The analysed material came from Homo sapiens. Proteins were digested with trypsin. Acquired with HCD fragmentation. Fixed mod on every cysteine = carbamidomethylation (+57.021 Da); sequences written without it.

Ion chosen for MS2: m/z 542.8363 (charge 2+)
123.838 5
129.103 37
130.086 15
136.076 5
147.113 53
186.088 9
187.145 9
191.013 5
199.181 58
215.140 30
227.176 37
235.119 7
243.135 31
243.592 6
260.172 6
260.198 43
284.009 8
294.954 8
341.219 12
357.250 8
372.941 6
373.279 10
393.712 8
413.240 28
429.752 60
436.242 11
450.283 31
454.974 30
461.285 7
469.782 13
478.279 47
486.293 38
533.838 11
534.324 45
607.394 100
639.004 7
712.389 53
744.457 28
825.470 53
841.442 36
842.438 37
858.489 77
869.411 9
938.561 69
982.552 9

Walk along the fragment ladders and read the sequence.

Precursor record: m/z 542.8363 | charge 2+ | neutral mass 1083.658 Da.

Starting from water plus a proton (19.018), the y series reads from the C-terminus:
y1 147.113: +128.095 = K
y2 260.198: +113.085 = L/I
y3 373.279: +113.081 = L/I
y5 607.394: +234.115 = a gap that may be A + Y, or F + S, or H + P (this step gives no order)
y6 744.457: +137.063 = H
y7 858.489: +114.032 = N
Final y -> MH+: 226.18 = a mass that would fit L/I + L/I

Starting from a proton (1.007), the b series reads from the N-terminus:
b2 227.176: +226.169 = a mass that would fit L/I + L/I
b3 341.219: +114.043 = N
b4 478.279: +137.060 = H
b6 712.389: +234.110 = a gap that may be A + Y, or F + S, or H + P (this step gives no order)
b7 825.470: +113.081 = L/I
b8 938.561: +113.091 = L/I
Gap from the last b ion to MH+ - H2O: 128.09 = K

These singly charged ions give only part of the sequence: (226.169 Da)NH(234.110 Da)LLK. L stands for leucine or isoleucine, which have the same mass.

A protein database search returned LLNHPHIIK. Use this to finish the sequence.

Gap 226.169 -> LL (226.168)
Gap 234.110 -> PH (234.112)
Its calculated mass is 1083.655 Da, and the precursor gives 1083.658.

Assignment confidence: 99%
Fragment assignments:
- y1-H2O, 129.103
- y1-NH3, 130.086
- y1, 147.113
- a2, 199.181
- b2, 227.176
- int HP, 235.119
- y2, 260.198
- b3, 341.219
- y3, 373.279
- b7²⁺, 413.240
- y7²⁺, 429.752
- a4, 450.283
- int PHII, 461.285
- b8²⁺, 469.782
- b4, 478.279
- y8²⁺, 486.293
- p-H2O²⁺, 533.838
- p-NH3²⁺, 534.324
- y5, 607.394
- b6, 712.389
- y6, 744.457
- b7, 825.470
- y7, 858.489
- b8, 938.561